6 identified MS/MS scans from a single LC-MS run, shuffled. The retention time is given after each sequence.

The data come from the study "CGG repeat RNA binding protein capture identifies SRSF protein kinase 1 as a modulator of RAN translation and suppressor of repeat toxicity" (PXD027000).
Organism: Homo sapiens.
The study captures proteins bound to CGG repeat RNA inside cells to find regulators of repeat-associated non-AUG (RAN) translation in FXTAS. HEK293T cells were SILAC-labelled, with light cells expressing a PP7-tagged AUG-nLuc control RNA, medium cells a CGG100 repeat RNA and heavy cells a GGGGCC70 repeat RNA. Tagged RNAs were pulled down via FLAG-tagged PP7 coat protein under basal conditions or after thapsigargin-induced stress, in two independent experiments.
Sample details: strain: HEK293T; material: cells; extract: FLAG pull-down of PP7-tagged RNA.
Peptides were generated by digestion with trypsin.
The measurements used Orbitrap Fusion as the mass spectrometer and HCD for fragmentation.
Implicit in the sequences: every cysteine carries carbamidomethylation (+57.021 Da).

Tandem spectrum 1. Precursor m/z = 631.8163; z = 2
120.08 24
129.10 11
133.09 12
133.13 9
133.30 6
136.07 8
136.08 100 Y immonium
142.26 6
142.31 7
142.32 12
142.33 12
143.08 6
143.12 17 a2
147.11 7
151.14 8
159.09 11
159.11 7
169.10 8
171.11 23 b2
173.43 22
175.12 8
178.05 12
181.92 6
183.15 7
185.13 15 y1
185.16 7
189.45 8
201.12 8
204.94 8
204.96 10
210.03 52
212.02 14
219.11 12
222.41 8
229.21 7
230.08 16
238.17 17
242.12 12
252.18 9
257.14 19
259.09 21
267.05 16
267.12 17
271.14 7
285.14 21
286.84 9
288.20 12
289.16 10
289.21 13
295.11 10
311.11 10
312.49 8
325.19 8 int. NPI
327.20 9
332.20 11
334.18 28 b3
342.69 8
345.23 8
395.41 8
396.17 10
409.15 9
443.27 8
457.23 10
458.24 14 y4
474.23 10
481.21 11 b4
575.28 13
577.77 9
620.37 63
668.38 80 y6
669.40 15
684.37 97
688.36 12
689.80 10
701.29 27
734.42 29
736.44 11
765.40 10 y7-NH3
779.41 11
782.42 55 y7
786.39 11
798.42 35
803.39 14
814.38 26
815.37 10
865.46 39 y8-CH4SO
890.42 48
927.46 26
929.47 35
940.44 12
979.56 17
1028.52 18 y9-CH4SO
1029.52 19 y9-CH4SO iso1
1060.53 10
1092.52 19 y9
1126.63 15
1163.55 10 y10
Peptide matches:
1. VAYM(+15.99)NPIAMAR(+10.01) - confident, 98%
Retention time: 94.6 min

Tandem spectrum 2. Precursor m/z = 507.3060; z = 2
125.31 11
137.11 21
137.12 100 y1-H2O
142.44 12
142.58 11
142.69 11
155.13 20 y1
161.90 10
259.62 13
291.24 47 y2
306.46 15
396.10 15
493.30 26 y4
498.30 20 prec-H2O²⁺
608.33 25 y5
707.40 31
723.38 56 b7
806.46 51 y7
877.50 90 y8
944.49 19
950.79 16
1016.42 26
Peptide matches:
1. K(+8.01)AVVDSDK(+8.01)K(+8.01) - confident, 99%
Retention time: 31.5 min

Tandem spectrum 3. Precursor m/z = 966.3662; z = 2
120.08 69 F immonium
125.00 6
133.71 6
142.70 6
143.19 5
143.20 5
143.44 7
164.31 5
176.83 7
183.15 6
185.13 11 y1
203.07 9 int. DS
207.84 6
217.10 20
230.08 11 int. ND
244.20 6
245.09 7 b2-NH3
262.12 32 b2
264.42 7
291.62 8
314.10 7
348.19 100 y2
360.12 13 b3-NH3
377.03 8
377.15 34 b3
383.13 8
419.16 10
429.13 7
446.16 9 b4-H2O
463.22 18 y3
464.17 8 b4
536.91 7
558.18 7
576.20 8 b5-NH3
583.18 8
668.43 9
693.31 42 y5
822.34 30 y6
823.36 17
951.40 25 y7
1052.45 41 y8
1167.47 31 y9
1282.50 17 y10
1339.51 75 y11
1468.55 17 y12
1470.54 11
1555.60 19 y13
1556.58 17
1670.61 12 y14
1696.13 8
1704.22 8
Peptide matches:
1. FNDSEGDDTEETEDYR(+10.01) - confident, 99%
Retention time: 73.3 min

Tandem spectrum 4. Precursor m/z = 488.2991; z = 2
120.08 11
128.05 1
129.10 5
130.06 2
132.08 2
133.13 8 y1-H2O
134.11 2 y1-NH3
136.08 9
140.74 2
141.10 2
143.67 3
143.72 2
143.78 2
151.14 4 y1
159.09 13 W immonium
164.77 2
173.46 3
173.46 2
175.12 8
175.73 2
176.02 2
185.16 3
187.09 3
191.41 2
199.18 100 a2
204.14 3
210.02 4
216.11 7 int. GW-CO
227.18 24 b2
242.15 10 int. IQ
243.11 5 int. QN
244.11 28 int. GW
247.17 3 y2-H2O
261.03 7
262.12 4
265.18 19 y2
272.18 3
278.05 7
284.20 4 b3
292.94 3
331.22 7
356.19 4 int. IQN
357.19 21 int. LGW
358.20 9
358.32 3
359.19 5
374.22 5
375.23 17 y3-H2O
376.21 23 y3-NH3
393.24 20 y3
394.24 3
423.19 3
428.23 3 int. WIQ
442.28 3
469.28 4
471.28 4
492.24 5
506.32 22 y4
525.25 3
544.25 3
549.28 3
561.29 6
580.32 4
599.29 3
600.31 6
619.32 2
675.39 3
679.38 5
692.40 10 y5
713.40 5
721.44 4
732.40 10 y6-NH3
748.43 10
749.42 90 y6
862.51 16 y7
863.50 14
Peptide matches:
1. LLGWIQNK(+4.03) - confident, 99%
Retention time: 106.4 min

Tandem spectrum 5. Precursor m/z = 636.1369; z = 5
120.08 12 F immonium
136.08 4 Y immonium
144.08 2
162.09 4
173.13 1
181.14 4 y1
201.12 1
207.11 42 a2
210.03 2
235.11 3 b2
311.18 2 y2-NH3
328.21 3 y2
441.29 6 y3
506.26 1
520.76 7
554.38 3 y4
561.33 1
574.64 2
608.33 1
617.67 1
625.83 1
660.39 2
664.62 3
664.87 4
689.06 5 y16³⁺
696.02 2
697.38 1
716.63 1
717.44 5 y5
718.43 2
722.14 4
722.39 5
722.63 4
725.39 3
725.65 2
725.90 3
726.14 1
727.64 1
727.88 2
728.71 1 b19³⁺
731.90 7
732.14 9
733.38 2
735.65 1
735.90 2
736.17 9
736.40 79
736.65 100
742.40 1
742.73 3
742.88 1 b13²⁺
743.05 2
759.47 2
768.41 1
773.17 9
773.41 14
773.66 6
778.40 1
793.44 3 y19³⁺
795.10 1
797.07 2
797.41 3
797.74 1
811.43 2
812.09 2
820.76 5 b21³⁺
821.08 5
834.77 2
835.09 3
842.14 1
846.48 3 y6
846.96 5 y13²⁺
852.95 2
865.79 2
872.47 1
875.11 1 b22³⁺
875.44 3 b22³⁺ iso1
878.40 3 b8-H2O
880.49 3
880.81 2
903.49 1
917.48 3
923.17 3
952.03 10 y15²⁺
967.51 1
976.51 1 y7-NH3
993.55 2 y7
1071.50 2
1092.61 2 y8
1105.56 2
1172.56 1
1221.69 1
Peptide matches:
1. SFGTEDR(+6.02)PTDR(+6.02)PIPPR(+6.02)DEVFEYIIFR(+6.02) - confident, 99%
Retention time: 133.0 min

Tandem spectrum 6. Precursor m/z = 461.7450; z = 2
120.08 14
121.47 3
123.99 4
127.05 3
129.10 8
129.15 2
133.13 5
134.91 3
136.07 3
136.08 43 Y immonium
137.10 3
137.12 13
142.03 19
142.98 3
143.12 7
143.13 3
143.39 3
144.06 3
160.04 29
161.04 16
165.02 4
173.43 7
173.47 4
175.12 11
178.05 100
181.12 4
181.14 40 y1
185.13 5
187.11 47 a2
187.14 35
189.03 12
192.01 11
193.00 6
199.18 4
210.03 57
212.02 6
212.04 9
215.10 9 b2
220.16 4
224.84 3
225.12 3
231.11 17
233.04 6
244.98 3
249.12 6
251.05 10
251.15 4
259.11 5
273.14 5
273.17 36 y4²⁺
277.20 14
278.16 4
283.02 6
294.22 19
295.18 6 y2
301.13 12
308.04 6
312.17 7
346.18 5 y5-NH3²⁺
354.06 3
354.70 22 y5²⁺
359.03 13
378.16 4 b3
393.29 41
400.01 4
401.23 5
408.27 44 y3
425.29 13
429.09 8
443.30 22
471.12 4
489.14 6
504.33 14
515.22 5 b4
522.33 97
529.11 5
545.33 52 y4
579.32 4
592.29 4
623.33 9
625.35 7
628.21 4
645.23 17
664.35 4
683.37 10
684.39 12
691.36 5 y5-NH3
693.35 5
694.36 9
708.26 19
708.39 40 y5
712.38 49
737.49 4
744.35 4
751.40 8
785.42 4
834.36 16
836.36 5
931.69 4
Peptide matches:
1. DVYHLNR(+6.02) - confident, 98%
Retention time: 60.7 min